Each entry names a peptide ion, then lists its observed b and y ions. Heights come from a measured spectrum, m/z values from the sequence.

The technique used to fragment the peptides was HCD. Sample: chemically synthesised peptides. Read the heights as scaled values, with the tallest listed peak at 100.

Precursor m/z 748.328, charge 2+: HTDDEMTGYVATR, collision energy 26
175.119 13 y1
239.114 81 b2
347.204 13 y3
354.141 14 b3
446.272 8 y4
469.168 22 b4
598.210 10 b5
666.357 21 y6
679.798 5 y12^2
729.251 10 b6
767.405 22 y7
830.299 9 b7
887.320 8 b8
898.445 20 y8
1027.488 25 y9
1050.383 7 b9
1142.515 24 y10
1149.452 13 b10
1220.489 6 b11
1257.542 100 y11
1321.536 4 b12
1358.589 71 y12

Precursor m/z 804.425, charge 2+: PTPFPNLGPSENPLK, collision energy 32
147.113 18 y1
199.108 30 b2
296.160 6 b3
357.250 26 y3
443.229 13 b4
471.293 13 y4
583.314 69 y11^2
656.848 20 y12^2
687.367 4 y6
705.375 21 y13^2
755.899 9 y14^2
767.409 6 b7
784.420 29 y7
824.430 5 b8
841.441 53 y8
954.525 20 y9
1068.568 11 y10
1165.621 100 y11
1251.600 4 b12
1312.690 9 y12
1409.742 18 y13

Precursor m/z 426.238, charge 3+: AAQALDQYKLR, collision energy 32
136.074 10 immonium Y
143.081 49 b2
175.119 39 y1
208.653 1 y3^2
271.140 17 b3
288.203 38 y2
290.184 3 y4^2
342.177 3 b4
354.214 15 y5^2
411.727 69 y6^2
416.298 40 y3
468.269 46 y7^2
503.788 55 y8^2
567.817 3 y9^2
579.361 67 y4
603.336 3 y10^2
707.420 56 y5
822.447 100 y6
935.531 36 y7
1006.568 17 y8

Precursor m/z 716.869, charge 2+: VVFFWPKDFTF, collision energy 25
166.086 40 y1
199.144 55 b2
267.134 11 y2
346.213 40 b3
470.732 7 y7^2
493.281 15 b4
617.800 6 y9^2
634.329 8 b10^2
657.324 7 y5
679.360 13 b5
754.377 100 y6
940.456 57 y7
1019.535 6 b8
1087.525 23 y8
1166.603 9 b9
1234.593 36 y9
1267.651 9 b10

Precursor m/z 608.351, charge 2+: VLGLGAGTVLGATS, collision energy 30
106.050 21 y1
207.098 100 y2
213.160 57 b2
270.181 56 b3
335.156 6 y4
383.265 7 b4
448.240 18 y5
511.324 14 b6
669.393 21 b8
768.461 23 b9
938.567 16 b11
1009.604 12 b12

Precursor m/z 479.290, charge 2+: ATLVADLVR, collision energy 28
173.092 18 b2
175.119 4 y1
274.187 2 y2
286.176 12 b3
336.706 2 y6^2
385.245 6 b4
387.271 9 y3
393.248 7 y7^2
443.771 2 y8^2
456.282 1 b5
502.298 17 y4
571.309 1 b6
573.336 100 y5
672.404 73 y6
684.393 1 b7
785.488 40 y7
886.536 1 y8

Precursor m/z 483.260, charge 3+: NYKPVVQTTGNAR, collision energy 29
136.074 10 immonium Y
175.119 8 y1
246.156 4 y2
259.638 7 y5^2
278.114 13 b2
301.668 2 b5^2
310.162 3 y6^2
351.203 3 b6^2
360.199 6 y3
374.191 2 y7^2
406.208 6 b3
415.232 4 b7^2
417.220 58 y4
465.756 2 b8^2
503.261 2 b4
516.280 2 b9^2
518.268 69 y5
521.786 9 y10^2
585.833 22 y11^2
602.330 52 b5
619.316 100 y6
701.398 37 b6
747.374 29 y7
829.457 9 b7
846.443 5 y8
930.504 1 b8
945.511 2 y9
1042.564 5 y10